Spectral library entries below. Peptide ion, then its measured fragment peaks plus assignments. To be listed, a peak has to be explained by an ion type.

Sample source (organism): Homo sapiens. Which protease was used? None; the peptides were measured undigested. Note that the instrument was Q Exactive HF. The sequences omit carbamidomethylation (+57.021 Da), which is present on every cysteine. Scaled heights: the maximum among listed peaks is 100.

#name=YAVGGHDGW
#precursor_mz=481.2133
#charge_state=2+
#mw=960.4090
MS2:
72.081  32 Imm-V
110.072  9 Imm-H
136.076  100 Imm-Y
143.118  14 int(AV-CO)
159.092  4 Imm-W
171.113  6 int(AV)
207.113  79 a2
235.108  53 b2
252.109  8 int(GGH)
310.115  5 int(GHD)
351.177  9 int(VGGH)
364.162  5 y7^2+
367.136  12 int(GGHD)
514.205  9 y4
571.226  8 y5
628.247  40 y6
709.302  5 y7-H2O
727.315  23 y7
798.350  8 y8
//
Assignment confidence: 99%